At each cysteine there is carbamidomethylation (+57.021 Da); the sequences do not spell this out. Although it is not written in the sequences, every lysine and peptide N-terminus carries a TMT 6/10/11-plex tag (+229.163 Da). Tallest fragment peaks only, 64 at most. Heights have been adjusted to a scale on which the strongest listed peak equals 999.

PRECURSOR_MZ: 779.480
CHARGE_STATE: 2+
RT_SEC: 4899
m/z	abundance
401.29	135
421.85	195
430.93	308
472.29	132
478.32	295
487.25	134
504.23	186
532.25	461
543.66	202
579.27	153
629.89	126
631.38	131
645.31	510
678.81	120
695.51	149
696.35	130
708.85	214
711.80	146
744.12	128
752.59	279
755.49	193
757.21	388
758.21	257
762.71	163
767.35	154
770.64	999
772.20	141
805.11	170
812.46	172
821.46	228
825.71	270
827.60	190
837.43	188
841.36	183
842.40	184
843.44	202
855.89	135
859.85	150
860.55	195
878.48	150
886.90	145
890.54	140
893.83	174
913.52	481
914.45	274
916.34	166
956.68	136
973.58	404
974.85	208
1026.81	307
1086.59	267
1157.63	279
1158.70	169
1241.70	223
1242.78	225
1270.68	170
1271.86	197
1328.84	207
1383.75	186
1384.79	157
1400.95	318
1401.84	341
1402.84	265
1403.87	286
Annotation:
y3 +IIR 401.29
y4 +A 472.29
y8 913.52
y9 +I 1026.81
y11 +NT 1241.70
b3 +SNT 532.25
b4 +I 645.31
b6 +QS 860.55
b7 +I 973.58
b8 +I 1086.59
b9 +A 1157.63
b10 +I 1270.68
b11 +I 1383.75
b6-H2O 842.40
b6-NH3 843.44
a3 504.23
precursor-H2O²⁺ 770.64
y8 isotope 914.45
b9 isotope 1158.70
b11 isotope 1384.79
Potential peptides:
#1 SNTIQSIIAIIR (confident)
PTMs: only the fixed ones | Elemental formula: C66[13C]4H125N18[15N]O20 | Share of listed intensity explained: 41% | Bond coverage: 9 of 11 | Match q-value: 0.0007 | Neutral mass: 1556.945 Da

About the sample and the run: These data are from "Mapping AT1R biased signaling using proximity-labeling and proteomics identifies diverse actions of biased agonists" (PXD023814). The material is from Homo sapiens. Recorded for this sample: material: cells (streptavidin-enriched proximity-labeled proteins); genotype: doxycycline-inducible AT1R-APEX overexpression; extract: biotin-streptavidin enrichment; method: TMT multiplexed labeling, Orbitrap. The sample was digested using trypsin. MS2 fragmentation method: CID. The fragment scans are low resolution (about ±0.5 m/z).